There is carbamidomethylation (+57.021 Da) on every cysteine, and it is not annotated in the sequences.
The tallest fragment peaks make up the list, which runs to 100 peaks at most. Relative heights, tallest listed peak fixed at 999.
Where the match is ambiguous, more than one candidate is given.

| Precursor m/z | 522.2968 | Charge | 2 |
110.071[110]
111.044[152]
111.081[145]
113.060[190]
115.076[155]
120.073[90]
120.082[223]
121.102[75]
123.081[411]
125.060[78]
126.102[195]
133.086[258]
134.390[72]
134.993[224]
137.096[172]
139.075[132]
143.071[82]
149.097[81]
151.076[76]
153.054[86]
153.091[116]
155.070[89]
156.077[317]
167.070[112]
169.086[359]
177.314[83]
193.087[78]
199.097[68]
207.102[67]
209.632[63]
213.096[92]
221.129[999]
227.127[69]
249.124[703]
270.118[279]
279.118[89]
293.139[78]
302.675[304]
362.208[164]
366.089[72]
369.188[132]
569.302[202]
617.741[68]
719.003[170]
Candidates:
1. TFLLSLVGGH	confident
PTMs: none
Formula: C49H78N12O13
Mass error: -2.0 ppm
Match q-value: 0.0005
Protein match: Annexin (LOC100825553, I1IPX7)
Species: Brachypodium distachyon
Precursor neutral mass: 1042.579 Da
Order not shown by the fragments: T1-F2, S5-L6
Peak labels: y1+ = 156.077 | y2+ = 213.096 | y3+ = 270.118 | y4+ = 369.188 | y6+ = 569.302 | b2+ = 249.124 | b3+ = 362.208 | a2+ = 221.129 | immonium H = 110.071 | immonium F = 120.082

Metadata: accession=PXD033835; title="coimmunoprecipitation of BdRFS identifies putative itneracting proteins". Sampled organism(s): Brachypodium distachyon. Recorded for this sample: material: leaf; health: healthy; extract: co-immunoprecipitation eluate, in-gel trypsin digest. Proteolysis was carried out with trypsin. The spectra were recorded on Q Exactive HF. Processing: isotope clusters collapsed and converted to charge 1; other peaks left as measured.